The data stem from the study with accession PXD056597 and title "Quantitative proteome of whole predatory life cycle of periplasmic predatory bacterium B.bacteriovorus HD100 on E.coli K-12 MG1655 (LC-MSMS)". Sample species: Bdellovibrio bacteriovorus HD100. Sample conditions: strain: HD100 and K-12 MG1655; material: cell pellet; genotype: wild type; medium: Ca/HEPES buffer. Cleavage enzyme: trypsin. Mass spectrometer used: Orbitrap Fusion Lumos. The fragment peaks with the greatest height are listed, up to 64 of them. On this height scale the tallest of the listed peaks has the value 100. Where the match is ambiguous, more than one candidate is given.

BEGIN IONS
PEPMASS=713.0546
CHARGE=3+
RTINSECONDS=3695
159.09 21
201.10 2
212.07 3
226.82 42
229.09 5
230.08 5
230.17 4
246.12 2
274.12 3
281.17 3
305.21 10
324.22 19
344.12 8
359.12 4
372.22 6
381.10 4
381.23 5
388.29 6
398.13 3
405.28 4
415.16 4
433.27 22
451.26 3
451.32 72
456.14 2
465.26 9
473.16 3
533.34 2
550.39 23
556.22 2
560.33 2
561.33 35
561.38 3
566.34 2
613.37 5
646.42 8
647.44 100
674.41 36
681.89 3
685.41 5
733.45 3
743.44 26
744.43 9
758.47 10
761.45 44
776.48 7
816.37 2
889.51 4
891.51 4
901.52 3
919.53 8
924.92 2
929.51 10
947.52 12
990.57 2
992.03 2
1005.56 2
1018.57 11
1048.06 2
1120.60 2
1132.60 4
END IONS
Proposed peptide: [TMTpro]-QQLSWANNDEPVK[TMTpro] - 0.99
Formula: C82[13C]14H151N21[15N]4O29 | Calculated monoisotopic mass: 2136.1461 Da | Mass error: -1.9 ppm | Explained intensity: 79% | Cleavages seen: 12 of 12 | Neutral mass: 2136.142 Da | Order not fixed by the main ion series: none
Ion assignments: 451.32 is y1, 550.39 is y2, 647.44 is y3, 324.22 is y3++, 776.48 is y4, 891.51 is y5, 1005.56 is y6, 433.27 is b1, 561.33 is b2, 674.41 is b3, 761.45 is b4, 947.52 is b5, 1018.57 is b6, 1132.60 is b7, 758.47 is y4-H2O, 743.44 is b4-H2O, 929.51 is b5-H2O, 405.28 is a1, 533.34 is a2, 646.42 is a3, 733.45 is a4, 919.53 is a5, 990.57 is a6, 201.10 is int NN-CO, 229.09 is int NN, 230.08 is int ND, 246.12 is int SW-CO, 274.12 is int SW, 344.12 is int NND, 359.12 is int NDE, 415.16 is int ANND, 473.16 is int NNDE, 159.09 is Imm-W, 305.21 is whole tag